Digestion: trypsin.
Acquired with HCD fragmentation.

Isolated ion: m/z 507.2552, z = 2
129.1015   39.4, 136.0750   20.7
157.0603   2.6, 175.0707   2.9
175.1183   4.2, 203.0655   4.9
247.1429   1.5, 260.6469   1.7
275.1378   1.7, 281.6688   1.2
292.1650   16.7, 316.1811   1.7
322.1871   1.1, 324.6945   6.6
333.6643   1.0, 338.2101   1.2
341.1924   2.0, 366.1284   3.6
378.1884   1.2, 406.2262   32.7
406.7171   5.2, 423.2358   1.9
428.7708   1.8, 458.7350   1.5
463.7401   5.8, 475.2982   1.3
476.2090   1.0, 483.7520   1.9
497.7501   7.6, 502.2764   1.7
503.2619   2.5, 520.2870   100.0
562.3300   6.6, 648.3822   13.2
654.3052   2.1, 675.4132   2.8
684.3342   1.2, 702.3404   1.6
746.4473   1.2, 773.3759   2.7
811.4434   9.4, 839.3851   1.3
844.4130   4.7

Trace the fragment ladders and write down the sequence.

The precursor at m/z 507.2552 with charge 2+ has a neutral mass of 1012.496 Da.

y ladder, starting at 19.018 for water plus a proton, read from the C-terminus:
y1 175.1183: +156.1005 = R
y2 322.1871: +147.0688 = F
y3 423.2358: +101.0487 = T
y4 520.2870: +97.0512 = P
y5 648.3822: +128.0952 = K
y6 811.4434: +163.0612 = Y
Last y ion to whole peptide (MH+): 202.06 = a gap that fits A + M, or D + S (order open)

Reading the b ions from the N-terminus, with a proton (1.007) as the start:
b2 203.0655: +202.0582 = a gap that fits A + M, or D + S (order open)
b3 366.1284: +163.0629 = Y
b ion 839.3851: +473.2567 = residues left unassigned
Last b -> MH+ - H2O (whole peptide): 156.11 = R

Result: (202.0582 Da)YKPTFR, incomplete where a mass is shown.

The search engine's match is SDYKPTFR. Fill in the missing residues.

202.0582 Da is SD, whose residues add up to 202.059.
Peptide mass: 1012.498 Da (calculated).

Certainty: confident
Peak labels: 520.2870 = y4, 406.2262 = y6++, 136.0750 = Y immonium, 292.1650 = int. YK, 648.3822 = y5, 811.4434 = y6, 324.6945 = y5++, 463.7401 = y7++, 203.0655 = b2, 175.1183 = y1, 366.1284 = b3, 175.0707 = a2, 503.2619 = y4-NH3, 423.2358 = y3, 316.1811 = y5-NH3++, 502.2764 = y4-H2O, 260.6469 = y4++, 839.3851 = b7, 322.1871 = y2, 476.2090 = b4-H2O